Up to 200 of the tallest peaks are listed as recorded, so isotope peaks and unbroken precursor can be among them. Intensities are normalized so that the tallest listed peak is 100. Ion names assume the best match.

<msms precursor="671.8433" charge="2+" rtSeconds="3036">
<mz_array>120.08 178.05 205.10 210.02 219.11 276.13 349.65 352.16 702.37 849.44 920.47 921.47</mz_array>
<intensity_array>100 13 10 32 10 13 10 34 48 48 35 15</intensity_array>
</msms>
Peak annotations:
| m/z | ion |
|---|---|
| 120.08 | immonium F |
| 205.10 | b2 |
| 219.11 | internal FA |
| 276.13 | internal GFA |
| 352.16 | b3 |
| 702.37 | y7 |
| 849.44 | y8 |
| 920.47 | y9 |
| 921.47 | y9 isotope |
Best hit: FGFAAFGAELQGK [0.90]
PTMs: none; Formula: C64H91N15O17; Calculated mass: 1341.6717 Da; Mass error: +0.2 ppm; Explained intensity: 85%; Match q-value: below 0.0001; Protein: Riboflavin biosynthesis protein (RAM_32420, A0A9R0P275); Residues: 129-141; Organism: Amycolatopsis mediterranei; Precursor neutral mass: 1341.672 Da

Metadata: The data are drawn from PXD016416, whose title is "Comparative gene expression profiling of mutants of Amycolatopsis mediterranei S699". Derived from Amycolatopsis mediterranei S699. Recorded for this sample: material: cells. The sample was digested using trypsin. The peptides were measured on Q Exactive.